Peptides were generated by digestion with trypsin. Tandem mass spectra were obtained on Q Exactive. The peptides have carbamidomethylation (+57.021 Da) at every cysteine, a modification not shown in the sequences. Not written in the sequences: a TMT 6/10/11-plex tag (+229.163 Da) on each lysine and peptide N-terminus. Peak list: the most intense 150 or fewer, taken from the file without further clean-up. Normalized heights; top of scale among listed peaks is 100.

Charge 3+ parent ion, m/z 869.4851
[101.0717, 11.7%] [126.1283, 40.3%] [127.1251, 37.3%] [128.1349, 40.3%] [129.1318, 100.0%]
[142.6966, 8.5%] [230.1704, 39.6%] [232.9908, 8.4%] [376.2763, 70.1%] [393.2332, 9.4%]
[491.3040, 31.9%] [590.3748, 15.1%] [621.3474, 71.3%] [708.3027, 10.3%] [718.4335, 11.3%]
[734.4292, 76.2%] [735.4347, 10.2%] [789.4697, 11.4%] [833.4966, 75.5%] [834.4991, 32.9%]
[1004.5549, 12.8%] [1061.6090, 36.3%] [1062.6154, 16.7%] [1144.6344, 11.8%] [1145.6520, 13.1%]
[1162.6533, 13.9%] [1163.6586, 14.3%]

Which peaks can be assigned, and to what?
mz,ion
376.2763,y1
491.3040,y2
590.3748,y3
718.4335,y4
789.4697,y5
1004.5549,y7
393.2332,b1
621.3474,b3
734.4292,b4
833.4966,b5
1061.6090,b7
1162.6533,b8
1144.6344,b8-H2O
101.0717,immonium Q
230.1704,intact tag
126.1283,reporter ion
127.1251,reporter ion
128.1349,reporter ion
129.1318,reporter ion
735.4347,b4 isotope
834.4991,b5 isotope
1062.6154,b7 isotope
1163.6586,b8 isotope

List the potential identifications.
YLDIVLDTLQQASQAQVDK (99%)

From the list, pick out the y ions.
y1, y2, y3, y4, y5 and y7.

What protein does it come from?
Importin subunit beta-1 (kpnb1, A0A0R4IMZ8), residues 731 to 749.

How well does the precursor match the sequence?
The computed m/z is 869.4862; the error is therefore -1.3 ppm.